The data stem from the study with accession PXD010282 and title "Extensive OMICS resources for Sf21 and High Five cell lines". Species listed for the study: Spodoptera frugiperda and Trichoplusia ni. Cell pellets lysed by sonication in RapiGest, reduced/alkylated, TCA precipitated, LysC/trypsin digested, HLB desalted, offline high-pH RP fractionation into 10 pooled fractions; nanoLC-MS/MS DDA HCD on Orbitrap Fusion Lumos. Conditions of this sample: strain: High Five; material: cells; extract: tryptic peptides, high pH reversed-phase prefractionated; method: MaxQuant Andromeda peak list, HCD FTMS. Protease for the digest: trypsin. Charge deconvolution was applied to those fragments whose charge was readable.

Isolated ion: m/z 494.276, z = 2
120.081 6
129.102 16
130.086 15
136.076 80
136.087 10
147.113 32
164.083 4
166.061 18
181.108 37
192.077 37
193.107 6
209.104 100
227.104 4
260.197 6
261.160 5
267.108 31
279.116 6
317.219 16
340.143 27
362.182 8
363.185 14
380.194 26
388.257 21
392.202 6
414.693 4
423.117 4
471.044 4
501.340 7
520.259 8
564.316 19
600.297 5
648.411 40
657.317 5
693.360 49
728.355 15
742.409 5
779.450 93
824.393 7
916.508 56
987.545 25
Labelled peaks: 209.104 b2, 779.450 y7, 916.508 y8, 648.411 y6, 181.108 a2, 147.113 y1, 340.143 b3, 987.545 parent, 388.257 y4, 129.102 y1-H2O, 317.219 y3, 130.086 y1-NH3, 728.355 b7, 501.340 y5, 279.116 internal MF, 392.202 internal MFL, 120.081 immonium F, 260.197 y2, 261.160 internal FL, 600.297 b5
Peptide call: AHMFLAGIK
Probability: 99%
Other contenders: -
Mods: none | Theoretical neutral mass: 986.5372 Da | Backbone bonds with an ion: 8 of 8 | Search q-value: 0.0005 | Protein: DNA topoisomerase (LOC113499814, A0A7E5W654) | Measured neutral mass: 986.537 Da | Order taken from the database: none